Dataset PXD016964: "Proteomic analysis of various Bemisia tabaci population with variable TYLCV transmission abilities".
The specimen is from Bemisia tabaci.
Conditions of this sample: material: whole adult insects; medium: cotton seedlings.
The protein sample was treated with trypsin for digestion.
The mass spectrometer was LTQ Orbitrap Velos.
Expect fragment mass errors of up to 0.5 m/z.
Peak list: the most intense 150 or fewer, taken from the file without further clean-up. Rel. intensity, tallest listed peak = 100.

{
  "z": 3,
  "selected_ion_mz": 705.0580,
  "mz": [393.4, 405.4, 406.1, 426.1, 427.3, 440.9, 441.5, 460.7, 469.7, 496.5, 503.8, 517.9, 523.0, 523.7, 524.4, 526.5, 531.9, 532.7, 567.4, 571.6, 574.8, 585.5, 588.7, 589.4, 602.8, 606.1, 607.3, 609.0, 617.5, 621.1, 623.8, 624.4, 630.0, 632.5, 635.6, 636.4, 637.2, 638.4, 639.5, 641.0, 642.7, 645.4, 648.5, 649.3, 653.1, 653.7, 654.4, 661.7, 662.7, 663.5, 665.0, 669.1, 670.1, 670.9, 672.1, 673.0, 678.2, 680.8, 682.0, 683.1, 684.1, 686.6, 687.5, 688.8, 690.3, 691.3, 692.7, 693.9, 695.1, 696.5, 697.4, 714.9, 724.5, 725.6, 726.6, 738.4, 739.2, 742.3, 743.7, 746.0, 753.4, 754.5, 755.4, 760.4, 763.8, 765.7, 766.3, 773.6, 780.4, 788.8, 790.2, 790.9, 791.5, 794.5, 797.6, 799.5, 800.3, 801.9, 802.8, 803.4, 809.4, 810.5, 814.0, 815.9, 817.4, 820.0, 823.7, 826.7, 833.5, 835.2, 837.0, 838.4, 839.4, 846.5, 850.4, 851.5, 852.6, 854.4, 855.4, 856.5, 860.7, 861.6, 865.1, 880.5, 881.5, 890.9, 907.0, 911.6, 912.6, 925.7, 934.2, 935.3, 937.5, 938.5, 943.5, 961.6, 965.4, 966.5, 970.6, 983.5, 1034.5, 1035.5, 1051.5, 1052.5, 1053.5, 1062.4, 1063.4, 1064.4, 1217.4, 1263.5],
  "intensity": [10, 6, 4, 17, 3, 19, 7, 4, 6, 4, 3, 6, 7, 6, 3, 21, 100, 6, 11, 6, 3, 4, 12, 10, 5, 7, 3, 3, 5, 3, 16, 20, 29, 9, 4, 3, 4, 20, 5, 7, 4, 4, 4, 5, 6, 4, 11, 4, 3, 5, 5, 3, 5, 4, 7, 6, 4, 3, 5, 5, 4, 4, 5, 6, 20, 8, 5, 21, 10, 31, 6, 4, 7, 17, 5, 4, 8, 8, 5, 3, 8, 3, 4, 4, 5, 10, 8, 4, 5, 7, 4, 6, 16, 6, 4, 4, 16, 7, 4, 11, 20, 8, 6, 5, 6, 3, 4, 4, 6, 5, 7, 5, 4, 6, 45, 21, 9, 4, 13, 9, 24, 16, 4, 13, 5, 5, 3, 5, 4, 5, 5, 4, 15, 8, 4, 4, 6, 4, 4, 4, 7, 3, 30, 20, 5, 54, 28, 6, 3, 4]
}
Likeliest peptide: RIILAELAGNPDPFNVFAR
Assignment confidence: 99%
Mods: none | Formula: C97H153N27O26 | Precursor mass error: +2.0 ppm | Share of listed intensity explained: 41% | Cleavages seen: 8 of 18 | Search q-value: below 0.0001 | Protein match: Cytochrome c oxidase subunit 5B, mitochondrial (BEMITA_LOCUS4124, A0A9P0A625) | Location: 49-67 | Organism: Bemisia tabaci | Measured neutral mass: 2112.152 Da | Residues the ladder does not order: R1-A5, L7-A8, F14-R19
Assigned peaks: b8^2+ at 440.9, b10^2+ at 526.5, y9^2+ at 531.9, b5 at 567.4, y10^2+ at 588.7, b12-NH3^2+ or b12-H2O^2+ at 623.8, b12^2+ at 632.5, b6 at 696.5, b6 13C at 697.4, y6 at 753.4, b7-H2O at 791.5, y15-H2O^2+ at 800.3, b7 or y15^2+ at 809.4, y7 at 850.4, y7 13C at 851.5, b8 at 880.5, b8 13C at 881.5, b9 at 937.5, b9 13C at 938.5, y8 at 965.4, y8 13C at 966.5, b10 at 1051.5, b10 13C at 1052.5, y9 at 1062.4, y9 13C at 1063.4, b12 at 1263.5